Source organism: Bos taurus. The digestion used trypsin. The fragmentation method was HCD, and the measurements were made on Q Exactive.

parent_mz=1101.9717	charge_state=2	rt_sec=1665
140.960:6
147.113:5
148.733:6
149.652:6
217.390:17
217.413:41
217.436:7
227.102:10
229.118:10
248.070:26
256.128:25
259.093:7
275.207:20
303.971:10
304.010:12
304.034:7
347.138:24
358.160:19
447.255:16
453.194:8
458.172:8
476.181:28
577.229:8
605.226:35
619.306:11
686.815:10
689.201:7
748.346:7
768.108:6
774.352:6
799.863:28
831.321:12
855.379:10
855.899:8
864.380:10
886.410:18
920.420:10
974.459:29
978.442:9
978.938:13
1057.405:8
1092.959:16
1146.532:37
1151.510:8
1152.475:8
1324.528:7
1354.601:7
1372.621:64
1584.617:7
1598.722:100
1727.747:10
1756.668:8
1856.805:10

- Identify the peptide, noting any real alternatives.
  SC[+57.0215]VEEPEPEPEATEGDGDKK 99%

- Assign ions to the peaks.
  y1 (147.113); y2 (275.207); y4 (447.255); y6 (619.306); y7 (748.346); y9 (920.420); y11 (1146.532); y13 (1372.621); y13^2+ (686.815); y15 (1598.722); y15^2+ (799.863); y16 (1727.747); y16^2+ (864.380); y17 (1856.805); y18^2+ (978.442); b2 (248.070); b3 (347.138); b4 (476.181); b5 (605.226); b7 (831.321); b9 (1057.405); b14 (1584.617); b16 (1756.668); y13-H2O (1354.601); y16-H2O^2+ (855.379); b4-H2O (458.172); a5 (577.229); parent-H2O^2+ (1092.959); int EP (227.102); int VE (229.118); int EE (259.093); int VEE (358.160); int EPEP (453.194); y18^2+ iso1 (978.938)

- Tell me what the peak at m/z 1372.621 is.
  mz=1372.621; ion=y13; description=the last 13 residues (PEPEATEGDGDKK), charge 1+

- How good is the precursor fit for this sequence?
  The expected m/z is 1101.9708, making the error +0.8 ppm.

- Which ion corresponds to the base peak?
  At m/z 1598.722 the ion is y15, which denotes the last 15 residues (PEPEPEATEGDGDKK), charge 1+.